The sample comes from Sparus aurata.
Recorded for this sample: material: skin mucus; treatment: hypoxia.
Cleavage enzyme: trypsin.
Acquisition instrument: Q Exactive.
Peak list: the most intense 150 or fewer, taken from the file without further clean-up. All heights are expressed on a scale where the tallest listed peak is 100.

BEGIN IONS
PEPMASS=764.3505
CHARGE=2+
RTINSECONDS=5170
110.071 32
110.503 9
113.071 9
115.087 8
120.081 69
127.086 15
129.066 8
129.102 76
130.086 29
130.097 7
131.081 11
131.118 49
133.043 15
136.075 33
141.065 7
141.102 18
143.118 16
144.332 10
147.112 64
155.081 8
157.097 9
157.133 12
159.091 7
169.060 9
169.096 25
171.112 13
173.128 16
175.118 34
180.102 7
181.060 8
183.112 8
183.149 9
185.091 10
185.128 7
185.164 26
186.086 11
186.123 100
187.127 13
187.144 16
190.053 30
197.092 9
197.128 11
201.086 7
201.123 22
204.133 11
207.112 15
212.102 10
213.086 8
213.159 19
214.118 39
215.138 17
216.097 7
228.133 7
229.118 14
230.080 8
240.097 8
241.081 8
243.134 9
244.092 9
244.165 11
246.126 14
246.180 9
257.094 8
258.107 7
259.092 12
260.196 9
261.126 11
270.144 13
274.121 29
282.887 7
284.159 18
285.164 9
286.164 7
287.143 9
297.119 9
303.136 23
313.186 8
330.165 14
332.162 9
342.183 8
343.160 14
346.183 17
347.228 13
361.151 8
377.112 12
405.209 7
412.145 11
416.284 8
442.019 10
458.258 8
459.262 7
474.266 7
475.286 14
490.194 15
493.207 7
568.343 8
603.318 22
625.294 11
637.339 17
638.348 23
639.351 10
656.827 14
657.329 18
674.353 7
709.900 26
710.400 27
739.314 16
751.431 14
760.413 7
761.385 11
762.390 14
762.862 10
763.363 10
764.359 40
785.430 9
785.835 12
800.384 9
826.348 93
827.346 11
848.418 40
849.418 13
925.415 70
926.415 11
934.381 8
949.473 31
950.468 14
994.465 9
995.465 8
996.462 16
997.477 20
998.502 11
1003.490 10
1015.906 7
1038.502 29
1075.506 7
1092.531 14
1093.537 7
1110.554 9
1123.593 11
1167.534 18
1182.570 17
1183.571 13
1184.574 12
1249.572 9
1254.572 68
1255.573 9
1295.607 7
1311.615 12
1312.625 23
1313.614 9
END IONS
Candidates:
1. LC[+57.0215]SELVSC[+57.0215]FQER, probability 0.99
Modified residues: carbamidomethylation on C2 and carbamidomethylation on C8; Chemical formula: C63H102N18O22S2; Monoisotopic mass: 1526.6857 Da; Intensity explained: 21%; Protein: Protein kinase C and casein kinase substrate in neurons 3 (PACSIN3, A0A671VSE8); Protein positions: 52-63; Taxon: Sparus aurata
Ions assigned:
* 120.081 = imm. F
* 133.043 = imm. C(cam)
* 175.118 = y1
* 246.126 = a2
* 274.121 = b2
* 330.165 = internal SEL
* 361.151 = b3
* 377.112 = internal C[+57.0215]SE
* 490.194 = b4
* 739.314 = y5
* 826.348 = y6
* 827.346 = y6 M+1
* 925.415 = y7
* 926.415 = y7 M+1
* 1038.502 = y8
* 1167.534 = y9
* 1254.572 = y10
* 1255.573 = y10 M+1